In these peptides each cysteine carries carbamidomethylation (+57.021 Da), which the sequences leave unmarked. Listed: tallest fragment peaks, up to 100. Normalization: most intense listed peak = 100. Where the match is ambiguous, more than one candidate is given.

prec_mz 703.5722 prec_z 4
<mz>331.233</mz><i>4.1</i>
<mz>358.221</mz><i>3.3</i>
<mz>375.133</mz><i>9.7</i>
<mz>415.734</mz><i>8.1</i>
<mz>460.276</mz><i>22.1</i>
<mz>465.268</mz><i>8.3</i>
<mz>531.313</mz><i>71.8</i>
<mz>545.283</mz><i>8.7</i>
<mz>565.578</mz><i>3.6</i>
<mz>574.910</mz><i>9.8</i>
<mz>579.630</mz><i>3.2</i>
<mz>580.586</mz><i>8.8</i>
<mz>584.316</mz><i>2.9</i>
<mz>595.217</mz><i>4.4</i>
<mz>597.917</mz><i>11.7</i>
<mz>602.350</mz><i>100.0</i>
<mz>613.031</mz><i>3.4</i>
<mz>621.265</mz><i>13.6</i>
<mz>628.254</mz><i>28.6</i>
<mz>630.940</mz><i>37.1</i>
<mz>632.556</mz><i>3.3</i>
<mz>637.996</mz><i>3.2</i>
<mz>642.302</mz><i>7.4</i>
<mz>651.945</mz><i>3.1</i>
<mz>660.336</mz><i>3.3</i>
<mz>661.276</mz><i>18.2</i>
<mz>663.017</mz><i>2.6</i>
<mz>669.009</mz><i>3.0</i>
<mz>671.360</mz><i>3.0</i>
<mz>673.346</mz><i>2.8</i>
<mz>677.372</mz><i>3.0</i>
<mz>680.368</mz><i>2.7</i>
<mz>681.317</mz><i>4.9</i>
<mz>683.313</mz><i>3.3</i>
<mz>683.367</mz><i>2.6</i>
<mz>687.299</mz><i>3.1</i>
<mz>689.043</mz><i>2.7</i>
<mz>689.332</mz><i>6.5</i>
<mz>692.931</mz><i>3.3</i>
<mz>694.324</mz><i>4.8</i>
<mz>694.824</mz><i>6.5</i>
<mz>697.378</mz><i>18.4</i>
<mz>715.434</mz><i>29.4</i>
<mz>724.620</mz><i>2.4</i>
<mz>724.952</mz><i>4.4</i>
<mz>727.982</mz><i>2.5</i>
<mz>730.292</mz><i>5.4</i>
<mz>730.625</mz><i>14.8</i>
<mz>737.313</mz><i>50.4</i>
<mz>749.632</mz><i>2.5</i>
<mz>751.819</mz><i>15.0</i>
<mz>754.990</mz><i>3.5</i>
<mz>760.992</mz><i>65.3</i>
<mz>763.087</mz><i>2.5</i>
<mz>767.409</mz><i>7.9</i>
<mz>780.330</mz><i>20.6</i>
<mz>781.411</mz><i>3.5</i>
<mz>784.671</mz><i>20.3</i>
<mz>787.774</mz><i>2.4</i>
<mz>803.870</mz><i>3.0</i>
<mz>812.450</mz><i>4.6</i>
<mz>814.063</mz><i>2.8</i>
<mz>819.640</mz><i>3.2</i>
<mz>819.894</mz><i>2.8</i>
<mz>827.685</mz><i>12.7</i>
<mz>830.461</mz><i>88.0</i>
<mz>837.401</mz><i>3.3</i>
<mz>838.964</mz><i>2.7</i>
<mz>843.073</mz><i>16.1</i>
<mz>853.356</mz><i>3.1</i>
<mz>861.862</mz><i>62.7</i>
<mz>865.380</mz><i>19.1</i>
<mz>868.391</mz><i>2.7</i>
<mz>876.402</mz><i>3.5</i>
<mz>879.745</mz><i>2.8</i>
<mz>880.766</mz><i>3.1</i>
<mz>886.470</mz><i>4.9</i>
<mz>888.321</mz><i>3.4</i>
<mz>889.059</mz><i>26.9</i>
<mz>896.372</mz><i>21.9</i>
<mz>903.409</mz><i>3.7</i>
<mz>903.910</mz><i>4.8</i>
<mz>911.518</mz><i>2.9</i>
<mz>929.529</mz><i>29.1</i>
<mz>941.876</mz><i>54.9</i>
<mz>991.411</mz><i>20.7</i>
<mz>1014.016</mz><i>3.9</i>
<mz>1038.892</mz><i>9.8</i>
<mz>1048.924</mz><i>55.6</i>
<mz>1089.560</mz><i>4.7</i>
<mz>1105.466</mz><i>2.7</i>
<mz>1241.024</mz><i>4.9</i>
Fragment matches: 331.233 -> y3 +IAK, 460.276 -> y4 +E, 531.313 -> y5 +A, 602.350 -> y6 +A, 715.434 -> y7 +L, 358.221 -> y7++, 830.461 -> y8 +D, 415.734 -> y8++, 929.529 -> y9 +V, 465.268 -> y9++, 1089.560 -> y10 +C, 545.283 -> y10++, 687.299 -> b11++, 751.819 -> b12++ +E, 780.330 -> b13++ +G, 861.862 -> b14++ +Y, 574.910 -> b14+++, 941.876 -> b15++ +C, 628.254 -> b15+++, 991.411 -> b16++ +V, 661.276 -> b16+++, 1048.924 -> b17++ +D, 1105.466 -> b18++ +L, 737.313 -> b18+++, 760.992 -> b19+++ +A, 784.671 -> b20+++ +A, 1241.024 -> b21++ +E, 827.685 -> b21+++, 865.380 -> b22+++ +I, 889.059 -> b23+++ +A, 812.450 -> y8-H2O, 911.518 -> y9-H2O, 853.356 -> b14-NH3++, 375.133 -> int CVD
Putative IDs:
#1 NHEMLEGNERYEGYCVDLAAEIAK	almost certain
Formula: C119H183N33O42S2; Calculated monoisotopic mass: 2810.2640 Da; Share of listed intensity explained: 73%; Bonds covered: 13 of 23; Source protein: Glutamate receptor 2 (Gria2, P23819); Protein positions: 432-455; Neutral mass: 2810.260 Da

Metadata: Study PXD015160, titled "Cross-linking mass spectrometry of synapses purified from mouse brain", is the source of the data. Taxonomy: Mus musculus. Experimental condition: material: hippocampal synaptosomes; treatment: DSSO cross-linking. Digest: trypsin. Precursors were fragmented using CID; instrument: LTQ Orbitrap.